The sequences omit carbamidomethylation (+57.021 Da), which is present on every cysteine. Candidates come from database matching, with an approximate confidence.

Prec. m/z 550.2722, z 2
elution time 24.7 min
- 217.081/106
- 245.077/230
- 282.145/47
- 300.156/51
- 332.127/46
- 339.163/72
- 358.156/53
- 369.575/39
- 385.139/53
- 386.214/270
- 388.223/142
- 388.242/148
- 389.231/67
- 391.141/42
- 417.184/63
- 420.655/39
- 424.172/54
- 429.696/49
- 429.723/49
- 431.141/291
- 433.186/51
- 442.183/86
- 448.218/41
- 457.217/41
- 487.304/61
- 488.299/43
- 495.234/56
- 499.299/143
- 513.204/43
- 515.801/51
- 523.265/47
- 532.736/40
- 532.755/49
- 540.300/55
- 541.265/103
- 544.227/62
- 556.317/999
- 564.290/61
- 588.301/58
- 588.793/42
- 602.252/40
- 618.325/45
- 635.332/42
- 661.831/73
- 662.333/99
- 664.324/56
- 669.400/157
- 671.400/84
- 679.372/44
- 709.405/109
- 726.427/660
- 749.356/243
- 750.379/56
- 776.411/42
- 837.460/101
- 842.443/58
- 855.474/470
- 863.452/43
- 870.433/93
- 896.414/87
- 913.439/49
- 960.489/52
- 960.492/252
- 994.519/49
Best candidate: DEEGLGLRPN
Estimated confidence: very high
Modified residues: none
Mass error: -0.6 ppm
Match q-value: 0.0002
Measured neutral mass: 1098.530 Da
Specificity: one end was not made by the enzyme
Fragment matches: 217.081 a2 | 245.077 b2 | 282.145 internal EGL-H2O | 300.156 internal EGL | 386.214 y3 | 431.141 b4 | 499.299 y4 | 541.265 precursor-H2O^2 | 544.227 b5 | 556.317 y5 | 669.400 y6 | 709.405 y7-NH3 | 726.427 y7 | 837.460 y8-H2O | 842.443 a8 | 855.474 y8 | 870.433 b8

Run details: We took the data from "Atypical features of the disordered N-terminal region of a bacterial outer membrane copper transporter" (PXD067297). The origin of the sample is Caulobacter vibrioides NA1000. The sample: strain: NA1000; medium: PYE. The peptides result from digestion with trypsin. Measurements were performed with timsTOF Pro as the instrument.